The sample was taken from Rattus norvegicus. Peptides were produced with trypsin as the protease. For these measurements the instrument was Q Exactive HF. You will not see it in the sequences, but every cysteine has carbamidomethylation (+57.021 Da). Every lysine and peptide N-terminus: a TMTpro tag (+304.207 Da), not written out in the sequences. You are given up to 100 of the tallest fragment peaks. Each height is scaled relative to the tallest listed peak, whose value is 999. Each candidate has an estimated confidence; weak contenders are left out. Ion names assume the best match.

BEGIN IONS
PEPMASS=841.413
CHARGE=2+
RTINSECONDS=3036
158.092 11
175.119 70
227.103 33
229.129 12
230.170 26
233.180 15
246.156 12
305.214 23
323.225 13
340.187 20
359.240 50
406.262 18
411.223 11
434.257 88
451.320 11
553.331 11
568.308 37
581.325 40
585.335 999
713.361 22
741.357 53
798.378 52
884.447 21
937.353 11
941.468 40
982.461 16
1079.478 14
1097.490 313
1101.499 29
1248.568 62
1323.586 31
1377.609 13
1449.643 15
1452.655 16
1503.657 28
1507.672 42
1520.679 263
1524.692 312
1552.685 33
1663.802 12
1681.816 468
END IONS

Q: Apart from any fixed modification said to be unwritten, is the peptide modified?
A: No, nothing to report.

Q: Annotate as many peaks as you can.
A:
- y1 +R, 175.12
- y2 +A, 246.16
- y3 +I, 359.24
- y5 +PE, 585.34
- y8 +PSD, 884.45
- y9 +G, 941.47
- y10 +C, 1101.50
- y11 +F, 1248.57
- b1 +E, 434.26
- b2 +F, 581.33
- b3 +C, 741.36
- b4 +G, 798.38
- b6 +PS, 982.46
- b7 +D, 1097.49
- b9 +PE, 1323.59
- y1-NH3, 158.09
- y2-NH3, 229.13
- y5-NH3, 568.31
- b7-H2O, 1079.48
- a1, 406.26
- a2, 553.33
- a3, 713.36
- prec, 1681.82
- int PE, 227.10
- int PEI, 340.19
- int PEIA, 411.22
- cleaved tag, 305.21

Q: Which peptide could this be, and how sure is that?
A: EFCGPSDPEIAR
Estimated probability: 0.99
Other contenders: none in contention

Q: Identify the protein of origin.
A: Nucleoside diphosphate kinase homolog 7 (Nme7, Q9QXL7), residues 342 to 353.

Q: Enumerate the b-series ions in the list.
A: b1, b2, b3, b4, b6, b7 and b9.